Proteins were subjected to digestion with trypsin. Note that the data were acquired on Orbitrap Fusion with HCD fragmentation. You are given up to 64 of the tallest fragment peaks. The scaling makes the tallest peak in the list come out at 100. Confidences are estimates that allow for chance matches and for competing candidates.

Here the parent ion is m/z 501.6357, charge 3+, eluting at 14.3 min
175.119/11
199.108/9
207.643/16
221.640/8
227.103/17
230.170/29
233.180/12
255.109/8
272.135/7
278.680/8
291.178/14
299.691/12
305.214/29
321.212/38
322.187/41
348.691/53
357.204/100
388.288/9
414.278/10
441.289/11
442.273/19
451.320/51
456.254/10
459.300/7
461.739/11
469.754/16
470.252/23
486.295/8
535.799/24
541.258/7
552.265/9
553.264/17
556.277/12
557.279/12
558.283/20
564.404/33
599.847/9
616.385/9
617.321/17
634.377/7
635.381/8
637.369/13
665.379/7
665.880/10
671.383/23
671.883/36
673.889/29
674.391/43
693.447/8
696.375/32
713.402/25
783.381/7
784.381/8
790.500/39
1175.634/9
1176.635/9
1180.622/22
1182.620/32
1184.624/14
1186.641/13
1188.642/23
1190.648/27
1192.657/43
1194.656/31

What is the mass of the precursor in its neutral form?
The expression (m/z − 1.00728) × 3 evaluates to 1501.885 Da.

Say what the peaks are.
y1 = 451.320; y2 = 564.404; y3 = 693.447; y4 = 790.500; b1 = 442.273; b1++ = 221.640; b2++ = 299.691; b3 = 713.402; b3++ = 357.204; b5++ = 470.252; b2-NH3++ = 291.178; b3-NH3 = 696.375; b3-NH3++ = 348.691; b5-NH3++ = 461.739; a1 = 414.278; tag ion = 305.214

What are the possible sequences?
(+304.21)-HRDPELK(+304.21)
Confidence in the match: 99%
Not ruled out: -

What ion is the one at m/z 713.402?
The annotation at m/z 713.402 is b3, which stands for the first 3 residues (HRD), charge 1+.

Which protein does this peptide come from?
DnaJ homolog subfamily C member 11 (Dnajc11, A6IUF7), residues 46 to 52.